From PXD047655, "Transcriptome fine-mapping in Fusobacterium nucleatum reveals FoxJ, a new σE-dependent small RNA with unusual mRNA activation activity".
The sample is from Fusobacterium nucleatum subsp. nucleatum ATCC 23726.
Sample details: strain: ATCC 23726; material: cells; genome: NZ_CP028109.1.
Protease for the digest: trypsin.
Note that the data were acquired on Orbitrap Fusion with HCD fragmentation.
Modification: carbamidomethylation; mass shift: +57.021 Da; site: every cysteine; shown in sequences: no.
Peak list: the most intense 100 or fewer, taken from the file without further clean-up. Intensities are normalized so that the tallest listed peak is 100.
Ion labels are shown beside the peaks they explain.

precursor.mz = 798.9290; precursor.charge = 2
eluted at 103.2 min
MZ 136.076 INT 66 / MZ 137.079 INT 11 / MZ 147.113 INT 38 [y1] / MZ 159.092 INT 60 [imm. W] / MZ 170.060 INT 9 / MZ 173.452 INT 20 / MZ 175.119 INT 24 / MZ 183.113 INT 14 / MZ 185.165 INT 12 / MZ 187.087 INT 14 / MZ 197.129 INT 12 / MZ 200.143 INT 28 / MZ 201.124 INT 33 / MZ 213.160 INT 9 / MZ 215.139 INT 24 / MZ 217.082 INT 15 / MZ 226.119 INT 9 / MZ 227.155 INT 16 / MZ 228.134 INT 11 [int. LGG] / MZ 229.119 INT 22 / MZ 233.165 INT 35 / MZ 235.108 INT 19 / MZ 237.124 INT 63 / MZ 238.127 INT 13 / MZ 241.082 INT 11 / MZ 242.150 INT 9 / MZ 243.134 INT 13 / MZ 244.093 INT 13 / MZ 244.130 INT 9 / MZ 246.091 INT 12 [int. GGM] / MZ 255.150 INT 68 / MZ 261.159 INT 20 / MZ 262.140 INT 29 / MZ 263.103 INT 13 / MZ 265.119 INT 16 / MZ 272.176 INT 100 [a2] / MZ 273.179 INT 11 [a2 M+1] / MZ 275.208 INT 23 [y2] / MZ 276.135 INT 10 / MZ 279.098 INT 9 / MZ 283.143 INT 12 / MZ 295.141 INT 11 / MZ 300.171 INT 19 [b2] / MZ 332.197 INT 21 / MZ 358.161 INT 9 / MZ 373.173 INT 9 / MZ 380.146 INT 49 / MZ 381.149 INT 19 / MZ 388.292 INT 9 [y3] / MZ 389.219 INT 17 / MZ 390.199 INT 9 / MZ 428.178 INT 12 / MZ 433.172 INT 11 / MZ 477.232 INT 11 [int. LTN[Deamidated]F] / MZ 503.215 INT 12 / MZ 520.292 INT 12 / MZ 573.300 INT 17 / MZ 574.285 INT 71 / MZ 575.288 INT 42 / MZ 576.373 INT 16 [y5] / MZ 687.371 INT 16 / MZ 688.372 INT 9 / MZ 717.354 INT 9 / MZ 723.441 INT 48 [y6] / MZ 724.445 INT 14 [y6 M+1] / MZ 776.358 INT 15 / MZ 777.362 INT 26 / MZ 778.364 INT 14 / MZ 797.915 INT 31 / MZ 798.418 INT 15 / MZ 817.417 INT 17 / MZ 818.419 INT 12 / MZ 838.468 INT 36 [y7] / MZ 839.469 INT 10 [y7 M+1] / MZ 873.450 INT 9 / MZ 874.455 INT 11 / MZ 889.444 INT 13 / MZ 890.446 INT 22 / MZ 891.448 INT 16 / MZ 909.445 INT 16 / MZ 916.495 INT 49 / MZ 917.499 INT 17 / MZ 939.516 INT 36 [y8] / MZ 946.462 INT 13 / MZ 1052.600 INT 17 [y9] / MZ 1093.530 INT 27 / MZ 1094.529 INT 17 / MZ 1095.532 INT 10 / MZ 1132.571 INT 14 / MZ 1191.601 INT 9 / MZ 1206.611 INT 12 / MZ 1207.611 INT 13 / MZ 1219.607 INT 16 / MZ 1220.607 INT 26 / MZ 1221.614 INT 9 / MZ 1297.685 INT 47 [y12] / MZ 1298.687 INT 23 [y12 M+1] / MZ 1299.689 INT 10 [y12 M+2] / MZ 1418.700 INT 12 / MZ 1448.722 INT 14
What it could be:
1. WLGGMLTN[Deamidated]FSTIKK	0.99
Backbone bonds with an ion: 9 of 13 | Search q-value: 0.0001 | Measured neutral mass: 1595.843 Da